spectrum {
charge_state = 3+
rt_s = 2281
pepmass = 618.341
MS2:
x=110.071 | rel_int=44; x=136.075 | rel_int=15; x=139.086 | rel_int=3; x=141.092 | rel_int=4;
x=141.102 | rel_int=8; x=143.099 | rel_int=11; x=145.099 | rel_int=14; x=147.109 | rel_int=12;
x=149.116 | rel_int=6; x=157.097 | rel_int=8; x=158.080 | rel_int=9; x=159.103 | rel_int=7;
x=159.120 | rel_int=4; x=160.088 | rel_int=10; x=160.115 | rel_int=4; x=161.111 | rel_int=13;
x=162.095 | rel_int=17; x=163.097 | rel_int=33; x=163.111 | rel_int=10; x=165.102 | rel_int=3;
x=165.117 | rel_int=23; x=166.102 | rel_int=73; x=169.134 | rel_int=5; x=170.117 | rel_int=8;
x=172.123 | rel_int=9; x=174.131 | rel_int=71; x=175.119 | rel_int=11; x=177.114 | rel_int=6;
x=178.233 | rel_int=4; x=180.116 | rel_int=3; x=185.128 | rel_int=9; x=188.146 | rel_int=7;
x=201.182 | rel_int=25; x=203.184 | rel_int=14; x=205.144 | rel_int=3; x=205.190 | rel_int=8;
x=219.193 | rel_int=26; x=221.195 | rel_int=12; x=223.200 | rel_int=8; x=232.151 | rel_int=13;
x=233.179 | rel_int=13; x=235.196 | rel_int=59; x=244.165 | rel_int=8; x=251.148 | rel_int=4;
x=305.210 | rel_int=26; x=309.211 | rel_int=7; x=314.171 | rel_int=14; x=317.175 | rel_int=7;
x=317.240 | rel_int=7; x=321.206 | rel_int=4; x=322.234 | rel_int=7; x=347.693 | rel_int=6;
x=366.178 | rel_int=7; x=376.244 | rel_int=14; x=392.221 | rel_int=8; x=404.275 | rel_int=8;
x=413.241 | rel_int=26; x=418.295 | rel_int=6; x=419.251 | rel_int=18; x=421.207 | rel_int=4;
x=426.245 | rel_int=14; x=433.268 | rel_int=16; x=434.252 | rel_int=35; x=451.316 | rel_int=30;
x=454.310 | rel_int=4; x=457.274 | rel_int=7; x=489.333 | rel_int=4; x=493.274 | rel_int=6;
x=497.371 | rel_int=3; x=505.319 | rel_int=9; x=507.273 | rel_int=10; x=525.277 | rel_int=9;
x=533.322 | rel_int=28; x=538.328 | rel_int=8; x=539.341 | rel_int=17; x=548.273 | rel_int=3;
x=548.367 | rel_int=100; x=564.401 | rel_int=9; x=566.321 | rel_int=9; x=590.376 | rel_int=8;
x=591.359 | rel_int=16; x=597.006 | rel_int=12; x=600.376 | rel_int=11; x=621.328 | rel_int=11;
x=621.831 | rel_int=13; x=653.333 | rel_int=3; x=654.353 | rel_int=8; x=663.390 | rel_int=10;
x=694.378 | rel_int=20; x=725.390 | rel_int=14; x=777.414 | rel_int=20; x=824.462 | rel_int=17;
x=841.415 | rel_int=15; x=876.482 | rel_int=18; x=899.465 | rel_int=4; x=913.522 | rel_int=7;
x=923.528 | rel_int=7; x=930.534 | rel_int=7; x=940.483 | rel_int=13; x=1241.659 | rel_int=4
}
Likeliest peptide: (itraq8)-NFQM(ox)VHLDPK(itraq8) [0.99]
Mods: an iTRAQ 8-plex tag on the N-terminus, oxidation on M4 and an iTRAQ 8-plex tag on K10
Molecular formula: C69[13C]14H133N21[15N]2O22S
Explained intensity: 26%
Backbone bonds with an ion: 8 of 9
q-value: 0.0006
Stretches of unproven order: H6-L7
What each peak is:
y(2) 548.37
immonium H 110.07
y(1) 451.32
whole tag 305.21
b(3) 694.38
b(4)-CH4SO 777.41
b(5)-CH4SO 876.48
b(1) 419.25
b(4) 841.42
b(5) 940.48
p-CH4SO 3+ 597.01
y(3) 663.39
b(2) 566.32
a(2) 538.33
int(HLD) 366.18
y(5) 2+ 457.27
b(8)-CH4SO 1241.66
b(8) 2+ 653.33

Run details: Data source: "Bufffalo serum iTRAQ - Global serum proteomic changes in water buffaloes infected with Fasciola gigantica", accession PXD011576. The biological source of the sample is Bos taurus. Serum depleted of abundant proteins (ProteoMiner), trypsin digested, iTRAQ 8-plex labelled, pooled, high-pH reversed-phase fractionated; nanoLC C18 on Orbitrap Fusion Lumos, positive DDA. Recorded for this sample: material: serum; extract: abundant protein depletion (ProteoMiner), tryptic peptides. The proteins underwent trypsin digestion. The fragmentation method was HCD.